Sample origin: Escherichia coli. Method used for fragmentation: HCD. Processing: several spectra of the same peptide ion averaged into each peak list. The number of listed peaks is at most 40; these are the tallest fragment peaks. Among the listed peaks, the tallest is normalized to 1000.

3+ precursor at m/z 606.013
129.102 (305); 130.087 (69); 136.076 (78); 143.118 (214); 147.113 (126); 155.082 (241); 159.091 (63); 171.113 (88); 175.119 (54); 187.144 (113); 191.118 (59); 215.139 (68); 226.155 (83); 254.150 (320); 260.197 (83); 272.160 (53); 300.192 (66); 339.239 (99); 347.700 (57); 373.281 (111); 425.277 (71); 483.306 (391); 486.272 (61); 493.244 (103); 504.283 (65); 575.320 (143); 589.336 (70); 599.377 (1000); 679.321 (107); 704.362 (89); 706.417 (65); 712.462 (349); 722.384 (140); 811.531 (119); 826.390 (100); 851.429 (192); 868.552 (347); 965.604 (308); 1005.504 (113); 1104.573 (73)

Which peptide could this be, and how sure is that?
FDKLAFEPGVIPELLK, probability 99%

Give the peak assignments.
ion	m/z
y1-H2O	129.10
y1-NH3	130.09
y1	147.11
internal PG	155.08
y3^2	187.14
internal PGV	254.15
y2	260.20
y5^2	300.19
y3	373.28
y9^2	483.31
b4-H2O	486.27
b4	504.28
b5	575.32
y5	599.38
y6	712.46
b6	722.38
y7	811.53
b7	851.43
y8	868.55
y9	965.60
b9	1005.50
b10	1104.57

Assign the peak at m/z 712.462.
The annotation at m/z 712.462 is y6, which stands for the last 6 residues (IPELLK), charge 1+.

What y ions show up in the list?
y1, y2, y3, y5, y6, y7, y8 and y9.